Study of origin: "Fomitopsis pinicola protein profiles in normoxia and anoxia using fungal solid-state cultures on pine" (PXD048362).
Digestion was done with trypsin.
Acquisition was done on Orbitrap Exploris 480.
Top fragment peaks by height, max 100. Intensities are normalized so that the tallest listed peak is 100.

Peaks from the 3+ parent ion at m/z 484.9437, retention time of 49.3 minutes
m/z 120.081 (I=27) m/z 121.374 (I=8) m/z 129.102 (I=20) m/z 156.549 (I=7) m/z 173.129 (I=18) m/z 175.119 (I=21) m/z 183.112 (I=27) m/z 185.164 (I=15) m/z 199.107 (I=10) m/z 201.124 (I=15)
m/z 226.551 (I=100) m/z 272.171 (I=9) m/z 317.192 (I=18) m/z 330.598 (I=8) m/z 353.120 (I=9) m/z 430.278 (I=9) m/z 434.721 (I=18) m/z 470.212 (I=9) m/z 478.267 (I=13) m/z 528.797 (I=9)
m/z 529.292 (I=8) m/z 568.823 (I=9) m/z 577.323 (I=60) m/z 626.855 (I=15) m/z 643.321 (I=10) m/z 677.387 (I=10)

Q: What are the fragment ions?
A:
175.119: y1
272.171: y2
478.267: y8++
528.797: y9++
577.323: y10++
626.855: y11++
677.387: y12++
201.124: b2
183.112: b2-H2O
173.129: a2
199.107: int. PT

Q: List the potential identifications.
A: VTVPTILEGDRPR - 0.99

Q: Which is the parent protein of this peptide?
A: trans-L-3-hydroxyproline dehydratase (FOMPIDRAFT_1163564, S8E3X0, Fomitopsis schrenkii), residues 156 to 168.

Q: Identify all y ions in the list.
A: y1, y2, y8, y9, y10, y11 and y12.

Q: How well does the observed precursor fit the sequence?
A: The theoretical value, m/z 484.9438, yields a relative error of -0.2 ppm.